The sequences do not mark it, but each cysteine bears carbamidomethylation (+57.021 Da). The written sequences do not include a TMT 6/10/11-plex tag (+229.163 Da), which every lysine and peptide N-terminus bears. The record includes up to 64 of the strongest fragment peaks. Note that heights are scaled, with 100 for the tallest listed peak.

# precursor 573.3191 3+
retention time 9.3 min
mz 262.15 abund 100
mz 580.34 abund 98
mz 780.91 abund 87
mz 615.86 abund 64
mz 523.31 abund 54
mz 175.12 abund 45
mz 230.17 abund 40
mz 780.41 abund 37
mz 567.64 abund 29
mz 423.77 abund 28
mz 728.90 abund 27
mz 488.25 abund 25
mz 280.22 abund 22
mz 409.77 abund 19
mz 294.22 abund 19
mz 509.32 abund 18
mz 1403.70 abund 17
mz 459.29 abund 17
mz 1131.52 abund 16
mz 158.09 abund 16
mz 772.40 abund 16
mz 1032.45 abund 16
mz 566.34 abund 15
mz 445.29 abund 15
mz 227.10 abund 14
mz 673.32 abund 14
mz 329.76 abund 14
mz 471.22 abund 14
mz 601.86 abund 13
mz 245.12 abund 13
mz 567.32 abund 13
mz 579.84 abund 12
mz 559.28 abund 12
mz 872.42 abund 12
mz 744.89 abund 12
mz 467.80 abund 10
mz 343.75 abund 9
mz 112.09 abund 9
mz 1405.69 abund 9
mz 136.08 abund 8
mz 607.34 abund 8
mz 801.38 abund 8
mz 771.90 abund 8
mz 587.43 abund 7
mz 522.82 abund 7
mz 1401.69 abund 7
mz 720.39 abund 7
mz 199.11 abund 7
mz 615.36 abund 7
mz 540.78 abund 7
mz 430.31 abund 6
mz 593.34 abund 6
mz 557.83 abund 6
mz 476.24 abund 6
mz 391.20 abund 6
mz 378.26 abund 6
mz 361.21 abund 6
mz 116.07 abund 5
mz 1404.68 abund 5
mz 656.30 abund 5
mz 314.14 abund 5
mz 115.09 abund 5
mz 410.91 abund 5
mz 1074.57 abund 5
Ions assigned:
mz,ion
175.12,y1 +R
262.15,y2 +S
391.20,y3 +E
488.25,y4 +P
559.28,y5 +A
673.32,y6 +N
801.38,y7 +Q
872.42,y8 +A
1032.45,y9 +C
1131.52,y10 +V
587.43,b1 +K
294.22,b1^2
343.75,b2^2 +V
423.77,b3^2 +C
459.29,b4^2 +A
523.31,b5^2 +Q
580.34,b6^2 +N
615.86,b7^2 +A
728.90,b9^2 +PE
158.09,y1-17
245.12,y2-17
471.22,y4-17
656.30,y6-17
607.34,b7-17^2
720.39,b9-17^2
567.32,parent-18^3
567.64,parent-17^3
199.11,internal PE-28
227.10,internal PE
314.14,internal PES
112.09,R-17 immonium
230.17,whole tag
Candidate: KVCAQNAPESR [0.99]
PTMs: only the fixed ones
Chemical formula: C66[13C]8H126N20[15N]2O22S
Theoretical neutral mass: 1716.9347 Da
Error: +0.5 ppm
Bond coverage: 10 of 10
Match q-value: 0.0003
Species: Gallus gallus
Precursor neutral mass: 1716.935 Da

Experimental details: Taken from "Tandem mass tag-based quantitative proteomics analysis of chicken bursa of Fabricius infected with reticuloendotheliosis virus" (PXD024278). Taxonomy: Gallus gallus. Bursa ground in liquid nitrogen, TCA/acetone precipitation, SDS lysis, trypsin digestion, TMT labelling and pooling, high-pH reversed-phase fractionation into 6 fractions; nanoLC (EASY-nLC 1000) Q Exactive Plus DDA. Conditions of this sample: strain: specific-pathogen-free chicken; material: bursa of Fabricius; fraction: 8. Proteolysis was carried out with trypsin. Acquired on Q Exactive Plus with HCD.